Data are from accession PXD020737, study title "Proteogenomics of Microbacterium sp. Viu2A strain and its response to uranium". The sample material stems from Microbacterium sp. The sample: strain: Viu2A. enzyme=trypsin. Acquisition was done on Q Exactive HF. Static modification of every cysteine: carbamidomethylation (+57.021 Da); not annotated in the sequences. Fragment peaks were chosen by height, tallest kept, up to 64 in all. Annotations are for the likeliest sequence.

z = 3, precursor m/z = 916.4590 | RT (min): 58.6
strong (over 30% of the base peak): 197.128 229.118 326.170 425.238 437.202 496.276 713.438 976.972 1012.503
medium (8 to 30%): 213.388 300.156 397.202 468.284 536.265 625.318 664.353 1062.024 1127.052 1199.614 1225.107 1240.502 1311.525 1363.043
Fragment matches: 713.438 y6 | 1199.614 y11 | 976.972 y19^2 | 1012.503 y20^2 | 1062.024 y21^2 | 300.156 b3 | 397.202 b4 | 496.276 b5 | 625.318 b6 | 468.284 a5 | 197.128 internal-PV | 229.118 internal-VE | 326.170 internal-VEP | 425.238 internal-VEPV
Proposed peptide: AVEPVEVAPAPTSNADEANGDAPLTRR [90%]
Mods: none
Formula: C115H187N35O43
Error: +1.1 ppm
Intensity explained: 81%
Bond coverage: 8 of 26
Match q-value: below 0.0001
Neutral mass: 2746.355 Da
Residues the ladder does not order: A1-E3, P9-D16, E17-D21, A22-R27